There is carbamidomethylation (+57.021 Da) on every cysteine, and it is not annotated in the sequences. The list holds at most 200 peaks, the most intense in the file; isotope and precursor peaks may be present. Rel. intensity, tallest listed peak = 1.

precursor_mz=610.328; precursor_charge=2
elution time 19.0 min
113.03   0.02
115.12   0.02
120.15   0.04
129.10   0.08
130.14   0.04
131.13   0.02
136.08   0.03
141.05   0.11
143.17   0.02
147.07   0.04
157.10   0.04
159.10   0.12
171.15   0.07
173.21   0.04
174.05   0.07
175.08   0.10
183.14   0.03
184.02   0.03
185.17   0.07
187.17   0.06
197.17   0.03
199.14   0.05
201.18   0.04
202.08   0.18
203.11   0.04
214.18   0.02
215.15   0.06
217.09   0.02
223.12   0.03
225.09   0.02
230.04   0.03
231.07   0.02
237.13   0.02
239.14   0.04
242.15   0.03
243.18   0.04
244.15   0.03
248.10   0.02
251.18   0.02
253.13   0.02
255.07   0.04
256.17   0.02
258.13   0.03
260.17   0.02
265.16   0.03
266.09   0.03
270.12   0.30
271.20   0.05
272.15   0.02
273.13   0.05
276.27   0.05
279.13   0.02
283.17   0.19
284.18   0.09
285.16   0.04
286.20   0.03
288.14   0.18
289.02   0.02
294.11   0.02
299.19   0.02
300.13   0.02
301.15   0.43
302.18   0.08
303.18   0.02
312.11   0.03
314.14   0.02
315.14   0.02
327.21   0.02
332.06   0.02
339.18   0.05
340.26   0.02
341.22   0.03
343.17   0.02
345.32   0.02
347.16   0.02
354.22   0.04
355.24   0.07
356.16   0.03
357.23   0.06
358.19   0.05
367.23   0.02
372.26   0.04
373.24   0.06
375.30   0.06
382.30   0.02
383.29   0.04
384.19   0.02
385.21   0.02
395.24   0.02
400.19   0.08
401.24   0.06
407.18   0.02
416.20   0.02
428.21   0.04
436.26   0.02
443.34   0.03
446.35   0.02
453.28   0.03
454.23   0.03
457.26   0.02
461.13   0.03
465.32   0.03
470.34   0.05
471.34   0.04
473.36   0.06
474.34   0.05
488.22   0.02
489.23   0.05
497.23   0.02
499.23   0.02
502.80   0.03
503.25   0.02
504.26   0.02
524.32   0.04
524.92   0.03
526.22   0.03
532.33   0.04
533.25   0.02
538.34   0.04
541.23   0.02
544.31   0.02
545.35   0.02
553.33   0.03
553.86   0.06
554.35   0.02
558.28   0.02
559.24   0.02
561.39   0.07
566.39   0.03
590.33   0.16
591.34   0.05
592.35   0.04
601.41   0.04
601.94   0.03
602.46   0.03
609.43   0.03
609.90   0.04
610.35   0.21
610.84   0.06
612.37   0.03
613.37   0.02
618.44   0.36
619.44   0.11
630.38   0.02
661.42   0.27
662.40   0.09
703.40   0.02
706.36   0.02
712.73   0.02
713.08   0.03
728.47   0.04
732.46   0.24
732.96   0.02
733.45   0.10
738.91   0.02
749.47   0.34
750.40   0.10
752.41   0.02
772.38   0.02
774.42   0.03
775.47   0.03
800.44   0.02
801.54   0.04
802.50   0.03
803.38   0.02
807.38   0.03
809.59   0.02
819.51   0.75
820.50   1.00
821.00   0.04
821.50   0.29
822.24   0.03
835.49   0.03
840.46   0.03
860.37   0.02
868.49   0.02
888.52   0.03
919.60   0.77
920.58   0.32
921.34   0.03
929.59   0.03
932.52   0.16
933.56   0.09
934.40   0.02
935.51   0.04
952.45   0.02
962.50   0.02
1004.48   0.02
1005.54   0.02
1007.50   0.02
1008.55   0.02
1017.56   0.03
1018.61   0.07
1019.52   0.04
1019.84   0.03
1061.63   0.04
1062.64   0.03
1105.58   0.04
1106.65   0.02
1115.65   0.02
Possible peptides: {"NSVVAMGSVVTR": "99%"}
Mods: none
Molecular formula: C50H90N16O17S
Calculated mass: 1218.6391 Da
Backbone bonds with an ion: 9 of 11
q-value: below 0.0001
From protein: Acetyltransferase (Nmar_0245, A9A313)
Protein positions: 115-126
Residues the ladder does not order: N1-S2, S8-V9
Ion assignments: 175.08 [y1], 185.17 [b2-NH3], 202.08 [b2], 276.27 [y2], 283.17 [b3-H2O], 301.15 [b3], 372.26 [a4], 375.30 [y3], 382.30 [b4-H2O], 383.29 [b4-NH3], 400.19 [b4], 443.34 [a5], 453.28 [b5-H2O], 561.39 [y5], 618.44 [y6], 619.44 [y6 M+1], 732.46 [y7-NH3], 749.47 [y7], 750.40 [y7 M+1], 820.50 [y8], 919.60 [y9], 920.58 [y9 M+1], 1018.61 [y10], 1019.52 [y10 M+1]

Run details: Derived from Nitrosopumilus maritimus SCM1. Conditions of this sample: strain: SCM1; material: whole cells; medium: trace metal clean medium with 1 mM ammonia. Protein digestion was performed with trypsin. For these measurements the instrument was Orbitrap Fusion. Low-resolution MS/MS; allow 0.5 m/z on fragment masses.